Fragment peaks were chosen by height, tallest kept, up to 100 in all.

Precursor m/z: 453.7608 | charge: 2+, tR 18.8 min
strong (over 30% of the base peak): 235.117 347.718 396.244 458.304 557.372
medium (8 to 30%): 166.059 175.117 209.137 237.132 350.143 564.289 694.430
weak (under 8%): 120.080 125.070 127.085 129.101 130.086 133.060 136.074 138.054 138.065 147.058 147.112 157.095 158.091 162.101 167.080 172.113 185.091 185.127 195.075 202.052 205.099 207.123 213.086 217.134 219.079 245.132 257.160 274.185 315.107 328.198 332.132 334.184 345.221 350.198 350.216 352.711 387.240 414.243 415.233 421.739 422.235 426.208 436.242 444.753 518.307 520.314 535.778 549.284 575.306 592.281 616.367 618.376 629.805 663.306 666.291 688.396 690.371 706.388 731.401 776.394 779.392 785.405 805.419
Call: DPHVLAVR
ID confidence: very high
Could also be: none found
Mods: none | Theoretical neutral mass: 905.5083 Da | Precursor mass error: -1.4 ppm | Backbone bonds with an ion: 7 of 7 | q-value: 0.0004 | Order not fixed by the main ion series: none
Interpreted peaks:
* 175.12 = y1 +R
* 274.19 = y2 +V
* 345.22 = y3 +A
* 458.30 = y4 +L
* 557.37 = y5 +V
* 694.43 = y6 +H
* 347.72 = y6 2+
* 396.24 = y7 2+ +P
* 213.09 = b2 +DP
* 350.14 = b3 +H
* 158.09 = y1-NH3
* 257.16 = y2-NH3
* 328.20 = y3-NH3
* 195.08 = b2-H2O
* 332.13 = b3-H2O
* 185.09 = a2
* 444.75 = p-H2O 2+
* 185.13 = internal LA
* 207.12 = internal PH-CO
* 209.14 = internal HV-CO
* 235.12 = internal PH
* 237.13 = internal HV
* 334.18 = internal PHV
* 350.22 = internal HVL
* 518.31 = internal PHVLA

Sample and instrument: The proteins were cleaved with trypsin. MS instrument: Orbitrap Exploris 480 | fragmentation: HCD.